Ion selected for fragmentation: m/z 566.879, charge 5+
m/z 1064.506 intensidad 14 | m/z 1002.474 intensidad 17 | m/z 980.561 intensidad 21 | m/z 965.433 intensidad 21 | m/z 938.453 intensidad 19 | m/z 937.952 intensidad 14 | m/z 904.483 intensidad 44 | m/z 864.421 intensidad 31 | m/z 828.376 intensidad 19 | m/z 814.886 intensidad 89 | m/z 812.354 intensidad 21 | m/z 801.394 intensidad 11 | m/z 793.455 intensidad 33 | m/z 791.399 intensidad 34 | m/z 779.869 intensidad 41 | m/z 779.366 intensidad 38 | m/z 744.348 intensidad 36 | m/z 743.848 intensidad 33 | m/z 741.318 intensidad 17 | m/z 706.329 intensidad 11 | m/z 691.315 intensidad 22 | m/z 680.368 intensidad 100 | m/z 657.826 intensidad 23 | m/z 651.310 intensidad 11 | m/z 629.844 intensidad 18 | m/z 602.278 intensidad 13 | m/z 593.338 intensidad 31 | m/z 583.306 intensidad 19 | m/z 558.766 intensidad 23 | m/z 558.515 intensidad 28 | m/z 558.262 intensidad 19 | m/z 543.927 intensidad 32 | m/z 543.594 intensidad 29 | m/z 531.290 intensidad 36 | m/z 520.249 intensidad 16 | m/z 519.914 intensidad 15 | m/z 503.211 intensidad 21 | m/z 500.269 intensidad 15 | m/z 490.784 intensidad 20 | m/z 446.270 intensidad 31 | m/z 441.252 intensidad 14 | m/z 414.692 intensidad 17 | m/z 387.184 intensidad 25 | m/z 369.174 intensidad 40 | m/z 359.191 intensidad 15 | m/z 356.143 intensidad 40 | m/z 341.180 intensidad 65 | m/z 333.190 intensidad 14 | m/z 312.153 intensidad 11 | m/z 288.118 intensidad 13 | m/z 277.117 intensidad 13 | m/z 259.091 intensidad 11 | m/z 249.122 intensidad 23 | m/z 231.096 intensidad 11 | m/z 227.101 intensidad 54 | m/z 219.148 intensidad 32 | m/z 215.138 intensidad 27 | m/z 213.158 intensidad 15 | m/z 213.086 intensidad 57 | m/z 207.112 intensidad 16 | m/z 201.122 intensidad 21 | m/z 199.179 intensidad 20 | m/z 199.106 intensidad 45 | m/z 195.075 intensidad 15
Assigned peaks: internal TP at 199.106, b(2)-H2O at 213.086, internal VI at 213.158, internal IT at 215.138, internal PE at 227.101, b(2) at 231.096, internal EF-CO at 249.122, internal EE at 259.091, internal EF at 277.117, b(3) at 288.118, y(2) at 333.190, internal PEE at 356.143, a(4) at 359.191, b(4)-H2O at 369.174, b(4) at 387.184, y(6)²⁺ at 414.692, b(5) at 500.269, internal PEEF at 503.211, y(13)³⁺ at 519.914, y(13)³⁺ 13C at 520.249, y(4) at 531.290, y(14)³⁺ at 543.594, y(14)³⁺ 13C at 543.927, b(6)-H2O at 583.306, internal PEEFV at 602.278, y(10)²⁺ at 657.826, y(5) at 691.315, y(11)-H2O²⁺ at 706.329, y(12)²⁺ at 743.848, y(12)²⁺ 13C at 744.348, y(13)²⁺ at 779.366, y(13)²⁺ 13C at 779.869, y(14)²⁺ at 814.886, y(6) at 828.376, y(15)²⁺ at 864.421, y(16)²⁺ at 937.952, y(16)²⁺ 13C at 938.453, y(7) at 965.433, y(17)²⁺ at 1002.474, y(8) at 1064.506
Peptide candidates:
1. ETGVITPEEFVAAGDHLVHHC[+57.0215]PTWK | 99%
PTMs: carbamidomethylation on C21; Elemental formula: C127H188N34O38S; Calculated mass: 2829.3544 Da; Intensity explained: 62%; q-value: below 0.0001; Protein: Ubiquitin-like-conjugating enzyme ATG3 (ATG3, A0A671TY98); Organism: Sparus aurata; Order not shown by the fragments: E1-T2, T6-E8, G14-D15, H16-L17, P22-T23, W24-K25

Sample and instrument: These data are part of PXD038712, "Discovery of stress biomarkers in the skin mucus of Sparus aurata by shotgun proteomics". Organism: Sparus aurata. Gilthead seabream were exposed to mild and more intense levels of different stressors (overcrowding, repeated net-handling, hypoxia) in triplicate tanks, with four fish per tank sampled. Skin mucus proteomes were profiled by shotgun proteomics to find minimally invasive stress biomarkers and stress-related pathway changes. Recorded for this sample: material: skin mucus; treatment: hypoxia. The proteins had been digested by trypsin. Mass spectrometer: Q Exactive.